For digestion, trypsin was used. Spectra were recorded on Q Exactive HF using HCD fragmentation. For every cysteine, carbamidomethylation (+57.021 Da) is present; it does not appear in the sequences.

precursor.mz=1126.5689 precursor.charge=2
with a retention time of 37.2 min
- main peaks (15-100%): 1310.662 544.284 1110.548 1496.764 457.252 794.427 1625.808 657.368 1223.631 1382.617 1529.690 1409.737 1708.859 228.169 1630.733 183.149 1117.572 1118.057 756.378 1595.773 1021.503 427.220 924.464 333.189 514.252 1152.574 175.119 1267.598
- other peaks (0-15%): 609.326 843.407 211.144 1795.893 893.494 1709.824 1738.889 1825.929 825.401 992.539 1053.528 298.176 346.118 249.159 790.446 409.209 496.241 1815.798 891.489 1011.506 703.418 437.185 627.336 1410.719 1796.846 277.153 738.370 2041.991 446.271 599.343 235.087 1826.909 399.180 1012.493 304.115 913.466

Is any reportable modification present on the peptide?
No, none to report.

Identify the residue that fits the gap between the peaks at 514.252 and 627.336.
The two peaks differ by 113.084; this matches leucine or isoleucine (L/I), residue mass 113.084.

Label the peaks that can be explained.
y(1) 175.119, a(2) 183.149, b(2) 211.144, b(3) 298.176, SES internal 304.115, b(4)-H2O 409.209, b(4) 427.220, y(4) 457.252, b(5)-H2O 496.241, b(5) 514.252, y(5) 544.284, a(6) 599.343, b(6)-H2O 609.326, b(6) 627.336, y(6) 657.368, b(7)-H2O 738.370, b(7) 756.378, y(7) 794.427, b(8)-H2O 825.401, b(8) 843.407, y(8) 893.494, y(17)++ 913.466, b(9)-H2O 924.464, b(10)-H2O 1011.506, y(19)-H2O++ 1012.493, y(19)++ 1021.503, y(9) 1053.528, y(10) 1110.548, prec-H2O++ 1117.572, prec-NH3++ 1118.057, y(11) 1223.631, y(12) 1310.662, y(13) 1409.737, y(14) 1496.764, b(15) 1595.773, y(15) 1625.808, b(16) 1708.859, y(16) 1738.889, b(17) 1795.893, y(17) 1825.929, y(19) 2041.991

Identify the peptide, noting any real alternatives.
* PISESLESVSLGCVHISPANR - high, 99%